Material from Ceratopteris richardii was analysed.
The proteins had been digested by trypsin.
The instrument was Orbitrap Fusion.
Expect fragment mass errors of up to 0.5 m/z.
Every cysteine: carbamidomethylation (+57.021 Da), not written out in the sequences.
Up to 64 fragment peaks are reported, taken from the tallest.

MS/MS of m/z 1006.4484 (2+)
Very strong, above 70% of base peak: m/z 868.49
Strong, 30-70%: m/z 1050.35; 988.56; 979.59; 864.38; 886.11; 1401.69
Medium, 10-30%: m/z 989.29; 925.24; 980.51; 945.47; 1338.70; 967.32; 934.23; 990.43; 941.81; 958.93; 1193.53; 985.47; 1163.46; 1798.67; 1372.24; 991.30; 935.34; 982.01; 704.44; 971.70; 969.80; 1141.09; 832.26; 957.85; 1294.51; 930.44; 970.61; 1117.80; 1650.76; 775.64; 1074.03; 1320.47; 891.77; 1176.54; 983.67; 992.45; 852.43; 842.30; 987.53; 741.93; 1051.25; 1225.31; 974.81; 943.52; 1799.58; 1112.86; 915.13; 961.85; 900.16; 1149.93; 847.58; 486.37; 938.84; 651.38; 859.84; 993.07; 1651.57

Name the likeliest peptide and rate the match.
* NVDFNQMLDACNEVSQK [99%]

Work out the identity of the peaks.
y9 (1050.35); y7 (864.38); y10 (1163.46); y15 (1798.67); y8 (935.34); b7-NH3 (832.26); y11 (1294.51); b14 (1650.76); y14^2 (842.30); y9 13C (1051.25); y15 13C (1799.58); b14 13C (1651.57)

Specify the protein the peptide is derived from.
proline--tRNA ligase (KP509_34G026500, A0A8T2QJQ5), residues 342 to 358.

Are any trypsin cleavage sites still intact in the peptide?
No missed sites.

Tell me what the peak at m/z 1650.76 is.
m/z 1650.76 is labelled b14, which refers to the first 14 residues (NVDFNQMLDACNEV), charge 1+.